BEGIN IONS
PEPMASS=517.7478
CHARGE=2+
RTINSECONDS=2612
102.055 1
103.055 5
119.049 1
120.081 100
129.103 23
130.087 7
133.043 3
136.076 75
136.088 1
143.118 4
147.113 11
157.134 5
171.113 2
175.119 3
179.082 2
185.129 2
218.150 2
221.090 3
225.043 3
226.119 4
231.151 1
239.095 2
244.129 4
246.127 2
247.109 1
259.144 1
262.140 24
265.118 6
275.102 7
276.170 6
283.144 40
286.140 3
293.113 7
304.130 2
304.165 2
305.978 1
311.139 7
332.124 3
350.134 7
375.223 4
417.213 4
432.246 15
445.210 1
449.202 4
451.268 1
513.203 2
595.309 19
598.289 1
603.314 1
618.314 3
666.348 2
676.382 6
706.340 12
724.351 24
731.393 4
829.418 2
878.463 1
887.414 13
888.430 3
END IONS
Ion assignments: imm F 120.081, imm Y 136.076, a_2 283.144, y_2 262.140, y_6 724.351, y_1-H2O 129.103, y_5 595.309, y_4 432.246, y_7 887.414, y_6-H2O 706.340, y_1 147.113, b_2 311.139, y_1-NH3 130.087, internal YE 293.113, internal EYG 350.134, internal YE-H2O 275.102, internal YE-CO 265.118, internal GI-CO 143.118, y_3 375.223, internal YGID 449.202, y_2-H2O 244.129, internal EYG-H2O 332.124, internal GID 286.140, internal GI 171.113, imm E 102.055
Peptide: FYEYGIDK
Probability correct: 90%
Other possibilities: none
PTMs: none; Protein: Serine hydroxymethyltransferase (glyA, Q183G0); Residues: 139-146; Observed mass: 1033.481 Da

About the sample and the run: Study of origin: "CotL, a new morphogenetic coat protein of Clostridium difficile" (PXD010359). Taxon: Clostridioides difficile 630. The sample: strain: 630; material: spores; extract: total spore proteins, urea 8 M. For digestion, trypsin was used. The spectra come from Q Exactive HF, and fragmentation was by HCD.